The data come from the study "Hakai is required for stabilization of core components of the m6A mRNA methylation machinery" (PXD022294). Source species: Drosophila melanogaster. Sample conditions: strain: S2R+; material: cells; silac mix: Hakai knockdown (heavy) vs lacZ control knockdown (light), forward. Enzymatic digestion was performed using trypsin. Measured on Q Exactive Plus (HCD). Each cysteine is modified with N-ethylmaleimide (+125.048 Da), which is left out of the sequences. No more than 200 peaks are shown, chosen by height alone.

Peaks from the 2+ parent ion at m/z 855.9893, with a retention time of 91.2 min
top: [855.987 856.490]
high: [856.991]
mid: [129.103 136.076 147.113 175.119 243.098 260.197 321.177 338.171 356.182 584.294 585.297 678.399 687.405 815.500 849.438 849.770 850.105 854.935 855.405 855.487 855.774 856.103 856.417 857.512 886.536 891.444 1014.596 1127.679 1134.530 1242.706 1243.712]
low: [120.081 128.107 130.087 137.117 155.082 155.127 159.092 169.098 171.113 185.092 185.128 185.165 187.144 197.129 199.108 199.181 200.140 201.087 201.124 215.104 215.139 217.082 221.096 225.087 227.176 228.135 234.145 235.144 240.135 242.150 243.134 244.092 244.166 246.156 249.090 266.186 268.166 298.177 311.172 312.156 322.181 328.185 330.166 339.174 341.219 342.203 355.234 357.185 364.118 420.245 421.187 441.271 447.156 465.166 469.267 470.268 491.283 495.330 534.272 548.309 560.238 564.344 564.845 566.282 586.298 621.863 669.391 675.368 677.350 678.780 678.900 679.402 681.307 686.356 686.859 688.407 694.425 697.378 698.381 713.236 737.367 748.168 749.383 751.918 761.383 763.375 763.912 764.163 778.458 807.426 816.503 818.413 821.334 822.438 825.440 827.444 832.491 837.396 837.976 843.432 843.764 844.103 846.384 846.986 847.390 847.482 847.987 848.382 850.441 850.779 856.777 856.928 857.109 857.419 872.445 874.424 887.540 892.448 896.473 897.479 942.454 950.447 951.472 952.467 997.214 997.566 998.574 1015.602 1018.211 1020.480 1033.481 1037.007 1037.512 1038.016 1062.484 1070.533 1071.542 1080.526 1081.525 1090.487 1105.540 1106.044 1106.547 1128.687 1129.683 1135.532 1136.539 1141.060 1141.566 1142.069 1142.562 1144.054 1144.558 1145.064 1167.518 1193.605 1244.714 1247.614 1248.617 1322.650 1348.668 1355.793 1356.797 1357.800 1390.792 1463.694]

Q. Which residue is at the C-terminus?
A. It is lysine (K).

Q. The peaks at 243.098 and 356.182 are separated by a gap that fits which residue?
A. Gap of 113.084 observed, consistent with residue mass 113.084 for leucine or isoleucine (L/I).

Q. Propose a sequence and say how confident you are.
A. [+26.0157]-ESIIDIQAKPVAVSSK (fairly confident, 90%)

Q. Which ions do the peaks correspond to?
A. 129.10 is y1-H2O+, 130.09 is y1-NH3+, 147.11 is y1+, 171.11 is int VA, 197.13 is int PV, 199.18 is int II-CO, 200.14 is int AK, 201.12 is int SI, 215.10 is a2+, 225.09 is b2-H2O+, 227.18 is int II, 234.15 is y2+, 242.15 is int IQ, 243.10 is b2+, 268.17 is int PVA, 321.18 is y3+, 322.18 is y3+ 13C, 328.19 is a3+, 338.17 is b3-H2O+, 339.17 is b3-H2O+ 13C, 342.20 is int IID, 356.18 is b3+, 357.19 is b3+ 13C, 420.25 is y4+, 441.27 is a4+, 469.27 is b4+, 470.27 is b4+ 13C, 491.28 is y5+, 564.34 is y11++, 564.85 is y11++ 13C, 566.28 is b5-H2O+, 584.29 is b5+, 585.30 is b5+ 13C, 586.30 is b5+ 13C2, 621.86 is y12++, 669.39 is y7-H2O+, 678.40 is y13++, 678.90 is y13++ 13C, 679.40 is y13++ 13C2, 687.41 is y7+, 688.41 is y7+ 13C, 697.38 is b6+, 698.38 is b6+ 13C, 778.46 is y15++, 807.43 is b7-H2O+, 815.50 is y8+, 816.50 is y8+ 13C, 825.44 is b7+, 846.99 is p-H2O++, 847.48 is p-H2O++ 13C, 847.99 is p-H2O++ 13C2, 855.99 is p++, 856.49 is p++ 13C, 856.99 is p++ 13C2, 886.54 is y9+, 887.54 is y9+ 13C, 896.47 is b8+, 897.48 is b8+ 13C, 997.57 is y10-NH3+, 998.57 is y10-NH3+ 13C, 1014.60 is y10+, 1015.60 is y10+ 13C, 1127.68 is y11+, 1128.69 is y11+ 13C, 1129.68 is y11+ 13C2, 1242.71 is y12+, 1243.71 is y12+ 13C, 1244.71 is y12+ 13C2, 1355.79 is y13+, 1356.80 is y13+ 13C, 1357.80 is y13+ 13C2, 1390.79 is b13+

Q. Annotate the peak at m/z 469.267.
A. The identity of the m/z 469.267 peak is b4+: the first 4 residues (ESII), charge 1+.